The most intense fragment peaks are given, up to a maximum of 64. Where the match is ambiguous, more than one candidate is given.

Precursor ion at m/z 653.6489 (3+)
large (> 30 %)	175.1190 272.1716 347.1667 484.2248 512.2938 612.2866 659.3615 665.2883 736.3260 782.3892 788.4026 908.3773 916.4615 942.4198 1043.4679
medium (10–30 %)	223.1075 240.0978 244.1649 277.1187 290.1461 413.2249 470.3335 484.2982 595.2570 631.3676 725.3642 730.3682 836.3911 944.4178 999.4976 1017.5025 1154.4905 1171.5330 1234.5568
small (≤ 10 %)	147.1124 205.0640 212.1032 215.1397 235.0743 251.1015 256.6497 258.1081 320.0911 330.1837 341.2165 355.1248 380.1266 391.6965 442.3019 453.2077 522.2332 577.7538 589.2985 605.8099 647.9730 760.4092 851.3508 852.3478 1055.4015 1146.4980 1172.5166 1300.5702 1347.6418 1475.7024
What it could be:
1. RAANVFEQTC(cam)GLQHGDR	99%
PTMs: carbamidomethylation on C10
Molecular formula: C80H127N29O27S
Theoretical neutral mass: 1957.9177 Da
Error: +3.7 ppm
Explained intensity: 69%
Peak identities:
mz,ion
175.1190,y_1
240.0978,internal-EQ-18
256.6497,b_5^2
258.1081,internal-EQ
277.1187,internal-FE
290.1461,y_2
330.1837,b_6^2
347.1667,y_3
391.6965,y_7^2
413.2249,b_4
484.2248,y_4
484.2982,a_5
512.2938,b_5
522.2332,y_9^2
577.7538,y_10-17^2
595.2570,y_5-17
612.2866,y_5
631.3676,a_6
647.9730,precursor-17^3
659.3615,b_6
725.3642,y_6
760.4092,a_7
782.3892,y_7
788.4026,b_7
916.4615,b_8
942.4198,y_8
999.4976,b_9-18
1017.5025,b_9
1043.4679,y_9
1154.4905,y_10-17
1171.5330,y_10
1234.5568,b_11
1300.5702,y_11
1347.6418,b_12
1475.7024,b_13
Further peaks fit a co-eluting peptide: YSM(ox)GDAPDYDR [z=2] - b_2 251.1015, y_3 453.2077, y_5 665.2883, y_6 736.3260, y_7 851.3508, y_8 908.3773, y_9 1055.4015

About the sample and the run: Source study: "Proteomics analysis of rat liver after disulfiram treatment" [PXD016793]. Sample species: Rattus norvegicus. Sample conditions: strain: Sprague-Dawley; material: liver; treatment: disulfiram; dose: 100 mg/kg body weight; medium: standard diet; time: 12 weeks. Cleavage enzyme: trypsin. MS instrument: Q Exactive | fragmentation: HCD.